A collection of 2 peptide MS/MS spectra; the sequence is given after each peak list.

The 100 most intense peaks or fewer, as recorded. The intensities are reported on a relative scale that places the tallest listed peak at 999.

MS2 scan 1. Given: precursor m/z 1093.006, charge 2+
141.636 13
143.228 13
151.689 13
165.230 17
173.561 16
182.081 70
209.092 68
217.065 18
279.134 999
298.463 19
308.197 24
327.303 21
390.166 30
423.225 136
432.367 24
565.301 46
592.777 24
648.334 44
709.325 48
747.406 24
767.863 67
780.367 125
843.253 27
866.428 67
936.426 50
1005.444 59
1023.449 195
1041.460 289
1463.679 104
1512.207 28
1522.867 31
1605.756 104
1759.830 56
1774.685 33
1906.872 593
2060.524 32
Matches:
1) ETAAAHQASSSPPIDAATAEPY | 90%
Termini: one end was not made by the enzyme
Assignments: 279.134 (y2), 1906.872 (b20), 1041.460 (b11), 1023.449 (b11-H2O), 423.225 (internal-PPID), 780.367 (b8), 1463.679 (b15), 1605.756 (b17), 182.081 (y1), 767.863 (b16(2+)), 1759.830 (b19-H2O), 936.426 (b10-H2O), 709.325 (b7), 565.301 (internal-PPIDAA), 390.166 (y3-H2O), 308.197 (internal-PPI)

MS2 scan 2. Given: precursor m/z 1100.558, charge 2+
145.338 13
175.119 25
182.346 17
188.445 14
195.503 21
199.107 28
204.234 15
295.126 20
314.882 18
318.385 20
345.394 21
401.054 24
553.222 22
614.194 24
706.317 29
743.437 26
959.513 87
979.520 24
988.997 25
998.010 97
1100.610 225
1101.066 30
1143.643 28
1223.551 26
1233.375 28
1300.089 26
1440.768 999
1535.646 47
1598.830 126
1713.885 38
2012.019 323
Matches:
1) STPTTNGTPEAALSEDINLIR | 90%
Termini: one end was not made by the enzyme
Assignments: 1440.768 (y13), 2012.019 (y19), 1598.830 (y15), 998.010 (y19-NH3(2+)), 959.513 (y8), 199.107 (internal-TP), 1143.643 (y10), 743.437 (y6), 175.119 (y1)

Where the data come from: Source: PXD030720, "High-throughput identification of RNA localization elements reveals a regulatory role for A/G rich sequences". The sample material stems from Mus musculus. Conditions of this sample: material: RNA pull-down eluate from differentiated neuronal cell lysate; extract: desthiobiotinylated RNA affinity purification. Protease used: trypsin. Data were collected on Q Exactive HF. Processing: isotope clusters collapsed and converted to charge 1; other peaks left as measured.